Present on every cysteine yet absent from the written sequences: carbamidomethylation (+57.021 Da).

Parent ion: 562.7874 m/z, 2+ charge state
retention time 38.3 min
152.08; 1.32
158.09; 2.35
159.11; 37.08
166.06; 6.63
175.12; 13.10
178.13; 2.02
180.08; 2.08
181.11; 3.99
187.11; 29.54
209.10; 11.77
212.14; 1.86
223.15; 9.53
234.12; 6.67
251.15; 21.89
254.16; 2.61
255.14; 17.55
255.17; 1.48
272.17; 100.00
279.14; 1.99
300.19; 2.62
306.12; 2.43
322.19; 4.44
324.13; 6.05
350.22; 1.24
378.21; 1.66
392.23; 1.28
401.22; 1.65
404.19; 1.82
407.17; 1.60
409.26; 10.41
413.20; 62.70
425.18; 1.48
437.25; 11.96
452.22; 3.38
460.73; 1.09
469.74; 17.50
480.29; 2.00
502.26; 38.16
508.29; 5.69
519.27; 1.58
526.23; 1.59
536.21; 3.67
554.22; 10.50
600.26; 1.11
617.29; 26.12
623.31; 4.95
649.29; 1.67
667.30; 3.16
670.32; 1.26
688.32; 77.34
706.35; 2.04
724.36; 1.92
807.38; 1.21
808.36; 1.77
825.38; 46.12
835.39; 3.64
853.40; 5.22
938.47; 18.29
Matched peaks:
m/z 272.17: y2+
m/z 688.32: y6+
m/z 413.20: y7++
m/z 825.38: y7+
m/z 502.26: y4+
m/z 159.11: a2+
m/z 187.11: b2+
m/z 617.29: y5+
m/z 251.15: int(LH)
m/z 938.47: y8+
m/z 255.14: y2-NH3+
m/z 469.74: y8++
m/z 175.12: y1+
m/z 437.25: b4+
m/z 209.10: int(HA)
m/z 409.26: a4+
m/z 223.15: int(LH-CO)
m/z 324.13: int(HAD)
m/z 508.29: b5+
m/z 853.40: b8+
m/z 623.31: b6+
m/z 322.19: int(LHA)
m/z 181.11: int(HA-CO)
m/z 835.39: b8-H2O+
m/z 300.19: b3+
m/z 254.16: y2-H2O+
m/z 158.09: y1-NH3+
m/z 706.35: b7-H2O+
m/z 480.29: a5+
m/z 724.36: b7+
m/z 404.19: y7-H2O++
m/z 808.36: y7-NH3+
m/z 401.22: y3+
m/z 519.27: y9++
m/z 425.18: int(HADT)
m/z 670.32: y6-H2O+
m/z 350.22: int(VLH)
m/z 600.26: y5-NH3+
m/z 460.73: y8-H2O++
Match: SVLHADTEPR, 0.99
Modified residues: none | Mass error: -1.7 ppm | Bonds covered: 9 of 9 | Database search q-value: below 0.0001 | Protein match: BNR/Asp-box repeat domain protein (SPO2210, Q5LRB9) | Protein positions: 2-11

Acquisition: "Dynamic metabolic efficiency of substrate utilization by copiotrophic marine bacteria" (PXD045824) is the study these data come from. The study's record names Alteromonas macleodii and Ruegeria pomeroyi DSS-3. Sample conditions: strain: DSS-3; material: cells; medium: acetate. Protease: trypsin. What were the spectra measured on? Orbitrap Fusion.